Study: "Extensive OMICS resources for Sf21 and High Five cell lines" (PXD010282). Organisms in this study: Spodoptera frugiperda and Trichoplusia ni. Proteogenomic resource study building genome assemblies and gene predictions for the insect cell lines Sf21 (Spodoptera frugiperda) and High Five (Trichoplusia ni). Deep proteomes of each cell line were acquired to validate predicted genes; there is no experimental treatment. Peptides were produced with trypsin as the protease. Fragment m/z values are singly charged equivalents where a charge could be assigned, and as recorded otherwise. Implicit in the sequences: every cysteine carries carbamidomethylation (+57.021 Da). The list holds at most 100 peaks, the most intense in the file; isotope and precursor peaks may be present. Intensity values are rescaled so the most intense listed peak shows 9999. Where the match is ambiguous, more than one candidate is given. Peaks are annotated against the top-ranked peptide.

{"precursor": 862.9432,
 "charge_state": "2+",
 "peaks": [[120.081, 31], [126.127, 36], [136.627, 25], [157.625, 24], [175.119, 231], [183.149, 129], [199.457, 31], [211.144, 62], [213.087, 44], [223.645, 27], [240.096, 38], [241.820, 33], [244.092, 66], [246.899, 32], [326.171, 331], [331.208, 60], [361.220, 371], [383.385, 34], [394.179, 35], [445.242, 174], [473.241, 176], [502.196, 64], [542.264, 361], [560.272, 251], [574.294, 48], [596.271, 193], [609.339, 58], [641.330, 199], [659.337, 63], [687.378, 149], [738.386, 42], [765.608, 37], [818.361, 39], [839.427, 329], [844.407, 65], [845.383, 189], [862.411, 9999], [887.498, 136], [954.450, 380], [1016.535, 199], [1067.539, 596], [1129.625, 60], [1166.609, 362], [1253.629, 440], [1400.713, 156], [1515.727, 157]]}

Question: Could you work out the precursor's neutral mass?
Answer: Using (m/z − 1.00728) × 2, the mass is 1723.872 Da.

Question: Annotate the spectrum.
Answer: 175.119 -> y1 | 331.208 -> y3 | 574.294 -> y5 | 687.378 -> y6 | 887.498 -> y8 | 1016.535 -> y9 | 1129.625 -> y10 | 240.096 -> b2 | 596.271 -> b5

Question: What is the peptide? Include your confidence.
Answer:
1) [-17.0265]-QQINELESIINEGVR | 0.99

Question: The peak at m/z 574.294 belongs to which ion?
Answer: The identity of the m/z 574.294 peak is y5: the last 5 residues (NEGVR), charge 1+.

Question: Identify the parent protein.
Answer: Vinculin (LOC113497872, A0A7E5VYM8, Trichoplusia ni), residues 357 to 371.